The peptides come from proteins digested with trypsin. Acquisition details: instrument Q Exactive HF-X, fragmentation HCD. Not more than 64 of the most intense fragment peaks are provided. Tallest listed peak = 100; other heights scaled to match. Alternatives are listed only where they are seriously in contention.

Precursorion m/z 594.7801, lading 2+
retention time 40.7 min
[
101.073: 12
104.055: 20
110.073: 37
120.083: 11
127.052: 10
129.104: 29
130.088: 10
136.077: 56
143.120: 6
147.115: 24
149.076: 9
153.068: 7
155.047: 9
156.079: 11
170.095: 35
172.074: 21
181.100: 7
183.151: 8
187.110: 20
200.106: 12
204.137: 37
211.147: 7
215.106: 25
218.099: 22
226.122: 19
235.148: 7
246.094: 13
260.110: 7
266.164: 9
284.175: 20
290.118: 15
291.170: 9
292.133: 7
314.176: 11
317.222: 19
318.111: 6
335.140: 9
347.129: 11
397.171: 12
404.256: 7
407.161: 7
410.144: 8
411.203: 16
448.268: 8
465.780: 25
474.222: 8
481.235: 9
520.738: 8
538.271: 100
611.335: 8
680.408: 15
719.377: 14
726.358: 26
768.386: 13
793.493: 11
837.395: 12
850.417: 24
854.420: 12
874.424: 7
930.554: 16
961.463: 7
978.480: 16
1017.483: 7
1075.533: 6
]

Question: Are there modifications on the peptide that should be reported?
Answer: No.

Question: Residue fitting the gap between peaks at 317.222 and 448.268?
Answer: A residue mass of 131.040, that of methionine (M), matches the observed gap of 131.046.

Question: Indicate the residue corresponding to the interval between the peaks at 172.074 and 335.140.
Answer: The gap is 163.066, which matches tyrosine (Y), residue mass 163.063.

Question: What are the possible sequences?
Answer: GNYQDYMIGK, probability 0.99

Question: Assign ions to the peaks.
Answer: {"imm. Q": 101.073, "imm. M": 104.055, "y1-H2O": 129.104, "y1-NH3": 130.088, "imm. Y": 136.077, "y1": 147.115, "b2-NH3": 155.047, "b2": 172.074, "y2-NH3": 187.110, "y2": 204.137, "y3": 317.222, "b3-NH3": 318.111, "b3": 335.140, "YQD internal": 407.161, "DYM internal": 410.144, "y4": 448.268, "y5": 611.335, "y6": 726.358, "y7-NH3": 837.395, "y7": 854.420, "y8": 1017.483}

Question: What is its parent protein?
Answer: ABC-F family ATP-binding cassette domain-containing protein (KII88_07910, A0AB35G1C3, Leuconostoc gelidum), residues 238 to 247; number of other genes with the same peptide: 2.

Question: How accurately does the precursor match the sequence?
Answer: Expected m/z 594.7713; deviation +14.7 ppm.

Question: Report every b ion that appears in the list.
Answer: b2 and b3.

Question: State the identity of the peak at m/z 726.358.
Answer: m/z 726.358: y6, the last 6 residues (DYMIGK), charge 1+.